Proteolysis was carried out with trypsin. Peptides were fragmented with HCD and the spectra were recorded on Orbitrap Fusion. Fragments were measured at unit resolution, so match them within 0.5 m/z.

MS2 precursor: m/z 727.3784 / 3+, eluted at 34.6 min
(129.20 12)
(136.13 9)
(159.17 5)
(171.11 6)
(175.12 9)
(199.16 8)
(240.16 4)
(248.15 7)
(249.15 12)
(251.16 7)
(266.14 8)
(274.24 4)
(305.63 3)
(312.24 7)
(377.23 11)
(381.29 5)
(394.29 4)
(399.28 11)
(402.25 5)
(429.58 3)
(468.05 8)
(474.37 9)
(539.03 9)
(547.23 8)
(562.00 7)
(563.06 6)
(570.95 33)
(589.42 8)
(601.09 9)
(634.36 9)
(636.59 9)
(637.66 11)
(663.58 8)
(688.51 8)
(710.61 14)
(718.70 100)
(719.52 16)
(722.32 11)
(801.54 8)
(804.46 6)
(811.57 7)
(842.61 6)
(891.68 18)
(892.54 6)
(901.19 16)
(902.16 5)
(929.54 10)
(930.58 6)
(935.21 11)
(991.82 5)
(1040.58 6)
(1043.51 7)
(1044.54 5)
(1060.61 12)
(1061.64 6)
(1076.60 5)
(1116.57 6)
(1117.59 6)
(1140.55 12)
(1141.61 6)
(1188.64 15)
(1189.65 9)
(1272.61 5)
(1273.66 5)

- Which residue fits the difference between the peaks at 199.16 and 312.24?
  Gap: 113.08 | Match: leucine or isoleucine (L/I) | Residue mass: 113.08

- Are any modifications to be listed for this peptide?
  Yes, it has oxidation on M19.

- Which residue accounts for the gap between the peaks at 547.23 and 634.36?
  The two peaks differ by 87.13; this matches serine (S), residue mass 87.03.

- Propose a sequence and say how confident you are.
  - TPLSPSPMKTPPAAAVSPM(+15.99)QR (99%)

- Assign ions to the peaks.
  {"y11 2+": 570.95, "y17 2+": 891.68, "y11": 1140.55, "b4": 399.28, "y18 2+": 935.21, "y9-NH3": 929.54, "y5": 634.36, "y1": 175.12, "y4": 547.23, "b2": 199.16, "b8": 811.57, "y10": 1043.51, "b3": 312.24, "y9-NH3 isotope": 930.58, "a2": 171.11, "y11 isotope": 1141.61, "y7": 804.46, "b10": 1040.58, "y19 2+": 991.82, "b4-H2O": 381.29, "y10 isotope": 1044.54, "y4 2+": 274.24}